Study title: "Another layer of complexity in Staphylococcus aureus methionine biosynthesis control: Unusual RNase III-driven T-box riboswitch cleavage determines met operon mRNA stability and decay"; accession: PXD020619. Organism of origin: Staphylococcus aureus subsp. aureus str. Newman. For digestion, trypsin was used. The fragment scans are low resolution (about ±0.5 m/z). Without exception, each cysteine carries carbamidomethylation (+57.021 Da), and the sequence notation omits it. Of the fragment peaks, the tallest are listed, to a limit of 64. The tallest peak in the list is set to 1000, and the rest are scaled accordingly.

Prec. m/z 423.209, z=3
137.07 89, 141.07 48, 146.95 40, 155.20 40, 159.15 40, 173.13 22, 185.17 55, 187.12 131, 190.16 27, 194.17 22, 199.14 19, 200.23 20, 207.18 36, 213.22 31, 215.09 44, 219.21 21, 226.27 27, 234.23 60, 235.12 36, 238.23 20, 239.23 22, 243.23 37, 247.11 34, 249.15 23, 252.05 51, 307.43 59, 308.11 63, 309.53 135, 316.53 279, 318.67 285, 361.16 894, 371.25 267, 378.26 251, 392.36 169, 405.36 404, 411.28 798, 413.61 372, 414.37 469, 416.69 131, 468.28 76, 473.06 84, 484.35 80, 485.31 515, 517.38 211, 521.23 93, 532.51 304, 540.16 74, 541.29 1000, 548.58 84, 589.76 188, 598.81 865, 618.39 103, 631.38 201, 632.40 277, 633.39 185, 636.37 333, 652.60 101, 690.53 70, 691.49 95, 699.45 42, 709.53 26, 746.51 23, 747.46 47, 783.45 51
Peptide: ADK(+8)PTDFNSEK(+8) [very strong, 99%]
Modified residues: a heavy SILAC label on K3 and a heavy SILAC label on K11; Formula: C41[13C]12H82N10[15N]4O21; Theoretical neutral mass: 1266.6063 Da; Backbone bonds with an ion: 7 of 10; Residues the ladder does not order: K3-T5, S9-E10
Peak identities: 155.20 is y1; 371.25 is y3; 485.31 is y4; 243.23 is y4^2; 632.40 is y5; 316.53 is y5^2; 747.46 is y6; 541.29 is y9^2; 598.81 is y10^2; 187.12 is b2; 521.23 is b5; 636.37 is b6; 318.67 is b6^2; 783.45 is b7; 392.36 is b7^2; 137.07 is y1-H2O; 468.28 is y4-NH3; 532.51 is y9-H2O^2; 618.39 is b6-H2O; 159.15 is a2